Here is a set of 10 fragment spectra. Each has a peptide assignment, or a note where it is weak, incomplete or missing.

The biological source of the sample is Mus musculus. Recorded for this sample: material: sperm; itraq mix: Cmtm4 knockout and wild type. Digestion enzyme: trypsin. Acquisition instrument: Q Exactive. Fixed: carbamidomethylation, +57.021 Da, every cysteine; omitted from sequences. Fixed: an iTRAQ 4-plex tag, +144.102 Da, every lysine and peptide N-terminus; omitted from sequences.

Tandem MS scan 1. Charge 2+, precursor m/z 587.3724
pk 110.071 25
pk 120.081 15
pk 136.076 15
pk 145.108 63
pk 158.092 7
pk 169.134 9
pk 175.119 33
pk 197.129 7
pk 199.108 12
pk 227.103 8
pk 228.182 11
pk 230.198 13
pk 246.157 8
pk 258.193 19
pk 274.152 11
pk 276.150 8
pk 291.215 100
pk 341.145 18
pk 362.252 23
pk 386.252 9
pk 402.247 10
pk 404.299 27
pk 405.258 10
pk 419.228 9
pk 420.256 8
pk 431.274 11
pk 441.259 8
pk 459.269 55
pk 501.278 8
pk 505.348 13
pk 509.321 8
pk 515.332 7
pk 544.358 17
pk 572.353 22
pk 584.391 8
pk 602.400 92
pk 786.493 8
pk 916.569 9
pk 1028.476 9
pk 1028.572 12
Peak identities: y1 = 291.215; y2 = 404.299; y3 = 505.348; y4 = 602.400; b1 = 258.193; b3 = 459.269; b4 = 572.353; y4-H2O = 584.391; b3-H2O = 441.259; a1 = 230.198; a3 = 431.274; a4 = 544.358; int. PT = 199.108; tag ion = 145.108
Candidate: ISNIPTIK - near certain

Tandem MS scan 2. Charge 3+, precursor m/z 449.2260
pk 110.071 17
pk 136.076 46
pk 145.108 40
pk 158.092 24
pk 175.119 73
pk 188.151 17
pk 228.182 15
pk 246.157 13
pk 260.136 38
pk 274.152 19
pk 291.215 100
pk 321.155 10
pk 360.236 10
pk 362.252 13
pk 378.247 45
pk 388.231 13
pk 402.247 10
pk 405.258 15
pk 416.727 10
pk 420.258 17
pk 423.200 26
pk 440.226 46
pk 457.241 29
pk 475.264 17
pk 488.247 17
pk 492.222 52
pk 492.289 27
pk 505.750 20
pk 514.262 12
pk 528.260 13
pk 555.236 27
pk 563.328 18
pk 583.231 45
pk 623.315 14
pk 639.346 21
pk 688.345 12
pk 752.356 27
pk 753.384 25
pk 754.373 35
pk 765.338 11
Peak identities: y1 = 291.215; y2 = 378.247; y3 = 492.289; y4 = 563.328; b1 = 260.136; b2 = 423.200; b3 = 583.231; y2-H2O = 360.236; y3-NH3 = 475.264; b5-H2O = 765.338; a3 = 555.236; immonium Y = 136.076; tag ion = 145.108
Candidate: DYCVTANSK - near certain

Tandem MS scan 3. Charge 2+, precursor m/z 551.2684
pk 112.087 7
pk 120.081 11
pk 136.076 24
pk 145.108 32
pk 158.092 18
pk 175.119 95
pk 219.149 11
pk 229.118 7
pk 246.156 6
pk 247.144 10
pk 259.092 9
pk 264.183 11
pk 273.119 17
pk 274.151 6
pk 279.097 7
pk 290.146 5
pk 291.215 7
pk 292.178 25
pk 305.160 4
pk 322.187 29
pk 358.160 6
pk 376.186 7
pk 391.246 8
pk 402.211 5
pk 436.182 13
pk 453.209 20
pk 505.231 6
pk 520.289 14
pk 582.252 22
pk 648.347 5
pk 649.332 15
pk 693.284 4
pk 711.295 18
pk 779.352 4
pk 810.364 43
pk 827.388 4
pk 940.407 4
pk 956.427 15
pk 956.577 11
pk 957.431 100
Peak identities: y1 = 175.119; y2 = 290.146; y3 = 453.209; y4 = 582.252; y5 = 711.295; y6 = 810.364; b1 = 292.178; b2 = 391.246; b3 = 520.289; b4 = 649.332; y1-NH3 = 158.092; y2-NH3 = 273.119; y3-NH3 = 436.182; y5-H2O = 693.284; a1 = 264.183; int. VE = 229.118; int. EE = 259.092; int. YD = 279.097; int. VEE = 358.160; immonium R-NH3 = 112.087; immonium F = 120.081; immonium Y = 136.076; tag ion = 145.108
Candidate: FVEEYDR - near certain

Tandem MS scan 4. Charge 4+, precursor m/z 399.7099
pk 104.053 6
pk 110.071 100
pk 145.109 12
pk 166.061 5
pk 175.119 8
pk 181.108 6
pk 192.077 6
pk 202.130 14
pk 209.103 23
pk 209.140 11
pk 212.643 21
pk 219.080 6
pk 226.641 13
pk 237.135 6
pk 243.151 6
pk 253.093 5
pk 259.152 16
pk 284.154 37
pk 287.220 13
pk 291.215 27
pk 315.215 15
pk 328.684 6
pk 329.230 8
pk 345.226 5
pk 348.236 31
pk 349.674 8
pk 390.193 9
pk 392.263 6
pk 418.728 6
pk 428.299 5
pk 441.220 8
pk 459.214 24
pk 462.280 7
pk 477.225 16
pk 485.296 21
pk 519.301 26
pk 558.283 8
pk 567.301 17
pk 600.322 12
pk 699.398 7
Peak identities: y1 = 291.215; y3 = 462.280; y4 = 519.301; y5++ = 328.684; b1 = 202.130; b2 = 315.215; b3++ = 226.641; b4 = 567.301; b4++ = 284.154; b5++ = 349.674; a2 = 287.220; int. HD = 253.093; immonium M = 104.053; immonium H = 110.071; tag ion = 145.109
Candidate: GIHDMLEHGGNK - near certain

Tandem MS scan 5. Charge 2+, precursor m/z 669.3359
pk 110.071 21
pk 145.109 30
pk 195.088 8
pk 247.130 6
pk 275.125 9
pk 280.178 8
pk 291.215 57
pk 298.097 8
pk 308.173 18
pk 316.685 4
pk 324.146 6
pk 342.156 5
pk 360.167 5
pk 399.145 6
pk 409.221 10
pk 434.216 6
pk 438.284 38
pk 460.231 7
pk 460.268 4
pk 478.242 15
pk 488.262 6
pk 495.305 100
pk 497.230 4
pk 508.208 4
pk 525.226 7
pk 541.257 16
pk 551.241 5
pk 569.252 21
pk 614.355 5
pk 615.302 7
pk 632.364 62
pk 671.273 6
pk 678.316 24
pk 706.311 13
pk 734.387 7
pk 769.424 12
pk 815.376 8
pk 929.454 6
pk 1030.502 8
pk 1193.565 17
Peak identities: y1 = 291.215; y2 = 438.284; y3 = 495.305; y4 = 632.364; y4++ = 316.685; y5 = 769.424; y6 = 929.454; y7 = 1030.502; b1 = 308.173; b2 = 409.221; b3 = 569.252; b4 = 706.311; y4-H2O = 614.355; b3-H2O = 551.241; a1 = 280.178; a3 = 541.257; a4 = 678.316; int. HG = 195.088; int. HH-CO = 247.130; int. HH = 275.125; int. CH = 298.097; int. HGF = 342.156; int. TCH = 399.145; immonium H = 110.071; tag ion = 145.109
Candidate: YTCHHGFK - near certain

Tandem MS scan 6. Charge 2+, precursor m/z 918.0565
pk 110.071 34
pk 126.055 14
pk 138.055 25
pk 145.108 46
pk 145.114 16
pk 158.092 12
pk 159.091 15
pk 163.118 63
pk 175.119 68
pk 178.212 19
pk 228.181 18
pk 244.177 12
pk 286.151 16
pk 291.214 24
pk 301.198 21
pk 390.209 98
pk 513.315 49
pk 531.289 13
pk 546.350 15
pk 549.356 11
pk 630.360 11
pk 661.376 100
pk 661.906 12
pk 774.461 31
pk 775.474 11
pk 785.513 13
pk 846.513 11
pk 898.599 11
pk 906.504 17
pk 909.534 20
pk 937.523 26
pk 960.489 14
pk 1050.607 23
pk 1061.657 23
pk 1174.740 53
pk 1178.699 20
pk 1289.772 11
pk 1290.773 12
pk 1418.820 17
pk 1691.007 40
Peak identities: y1 = 175.119; y4 = 513.315; y5 = 785.513; y6 = 898.599; y7 = 1061.657; y8 = 1174.740; y9 = 1289.772; y10 = 1418.820; b2 = 546.350; b3 = 661.376; b4 = 774.461; b5 = 937.523; b6 = 1050.607; b7++ = 661.906; y1-NH3 = 158.092; y2-NH3 = 286.151; a5 = 909.534; int. YLK = 549.356; tag ion = 145.108; y9 isotope = 1290.773
Candidate: KEDLYLKPIQR - near certain

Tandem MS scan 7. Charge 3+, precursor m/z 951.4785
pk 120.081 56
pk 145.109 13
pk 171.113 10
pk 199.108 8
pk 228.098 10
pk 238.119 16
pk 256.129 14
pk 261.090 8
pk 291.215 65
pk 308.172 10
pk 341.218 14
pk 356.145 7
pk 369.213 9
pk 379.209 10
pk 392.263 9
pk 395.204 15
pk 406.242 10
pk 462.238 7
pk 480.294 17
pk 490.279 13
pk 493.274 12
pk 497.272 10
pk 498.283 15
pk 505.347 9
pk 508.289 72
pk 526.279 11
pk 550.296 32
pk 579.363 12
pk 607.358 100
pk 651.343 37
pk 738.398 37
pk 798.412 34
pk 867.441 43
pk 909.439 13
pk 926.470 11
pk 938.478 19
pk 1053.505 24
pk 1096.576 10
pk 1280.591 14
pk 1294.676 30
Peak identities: y1 = 291.215; y2 = 406.242; y3 = 493.274; y4 = 550.296; y5 = 651.343; y6 = 798.412; y7 = 926.470; y9 = 1096.576; y11 = 1294.676; b1 = 308.172; b2 = 395.204; b3 = 508.289; b4 = 607.358; b5 = 738.398; b6 = 867.441; b7 = 938.478; b8 = 1053.505; y7-NH3 = 909.439; b3-H2O = 490.279; b11-H2O = 1280.591; a3 = 480.294; a4 = 579.363; int. GL = 171.113; int. PT = 199.108; int. PTG-H2O = 238.119; int. PTG = 256.129; int. ME = 261.090; int. LPTG = 369.213; int. PTGLQ = 497.272; immonium F = 120.081; tag ion = 145.109
Candidate: YSLVMEADSGTFLPTGLQFTGSDK - near certain

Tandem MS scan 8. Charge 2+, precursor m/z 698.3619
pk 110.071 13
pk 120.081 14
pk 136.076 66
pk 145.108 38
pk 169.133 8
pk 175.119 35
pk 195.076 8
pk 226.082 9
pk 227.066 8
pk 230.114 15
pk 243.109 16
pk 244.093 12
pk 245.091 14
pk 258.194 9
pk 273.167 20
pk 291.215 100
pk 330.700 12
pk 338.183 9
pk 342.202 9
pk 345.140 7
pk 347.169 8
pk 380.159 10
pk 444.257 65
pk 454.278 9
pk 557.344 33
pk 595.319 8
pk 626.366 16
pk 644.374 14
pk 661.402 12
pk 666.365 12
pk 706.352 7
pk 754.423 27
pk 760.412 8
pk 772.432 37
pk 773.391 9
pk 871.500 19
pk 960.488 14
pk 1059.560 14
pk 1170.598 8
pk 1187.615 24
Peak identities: y1 = 175.119; b1 = 273.167; y6-CH4SO = 760.412; y8-CH4SO = 960.488; y9-CH4SO = 1059.560; parent-CH4SO++ = 666.365; immonium F = 120.081; tag ion = 145.108
Candidate: QVAEQFLNM[Oxidation]R - toss-up

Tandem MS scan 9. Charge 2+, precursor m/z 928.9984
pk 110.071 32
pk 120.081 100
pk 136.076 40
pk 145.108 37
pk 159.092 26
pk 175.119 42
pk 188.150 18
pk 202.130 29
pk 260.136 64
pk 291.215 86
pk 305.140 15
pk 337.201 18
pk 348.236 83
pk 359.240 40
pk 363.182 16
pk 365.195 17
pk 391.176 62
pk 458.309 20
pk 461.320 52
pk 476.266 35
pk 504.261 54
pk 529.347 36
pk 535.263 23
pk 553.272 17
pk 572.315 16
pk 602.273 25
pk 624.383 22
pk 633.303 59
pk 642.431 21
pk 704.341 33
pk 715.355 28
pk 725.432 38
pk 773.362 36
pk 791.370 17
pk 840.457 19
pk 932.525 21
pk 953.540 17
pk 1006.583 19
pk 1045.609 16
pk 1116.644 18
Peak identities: y1 = 291.215; y2 = 348.236; y3 = 461.320; y4 = 624.383; y5 = 725.432; y6 = 840.457; y7 = 953.540; b1 = 260.136; b2 = 391.176; b3 = 504.261; b4 = 633.303; b5 = 704.341; b6 = 791.370; b6-H2O = 773.362; a2 = 363.182; a3 = 476.266; immonium Y = 136.076; tag ion = 145.108
Candidate: DMLEASILDTYLGK - near certain

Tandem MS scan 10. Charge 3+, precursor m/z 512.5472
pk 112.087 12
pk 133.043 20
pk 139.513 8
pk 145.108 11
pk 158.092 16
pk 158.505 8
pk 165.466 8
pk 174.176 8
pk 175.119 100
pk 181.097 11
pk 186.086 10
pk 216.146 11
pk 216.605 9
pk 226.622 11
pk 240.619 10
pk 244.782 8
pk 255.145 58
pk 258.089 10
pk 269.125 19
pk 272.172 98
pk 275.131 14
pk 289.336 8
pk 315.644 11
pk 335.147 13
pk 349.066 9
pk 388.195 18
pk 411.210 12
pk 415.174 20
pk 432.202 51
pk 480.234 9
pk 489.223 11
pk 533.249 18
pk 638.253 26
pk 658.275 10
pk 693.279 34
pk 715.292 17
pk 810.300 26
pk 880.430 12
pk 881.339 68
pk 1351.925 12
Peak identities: y1 = 175.119; y2 = 335.147; y3 = 432.202; y3++ = 216.605; y4 = 533.249; y5 = 693.279; b2 = 411.210; b4 = 658.275; b5 = 715.292; y1-NH3 = 158.092; y3-NH3 = 415.174; b3-H2O = 480.234; b3-H2O++ = 240.619; immonium R-NH3 = 112.087; immonium C(cam) = 133.043; tag ion = 145.108
Candidate: HESCGQCTPCR - near certain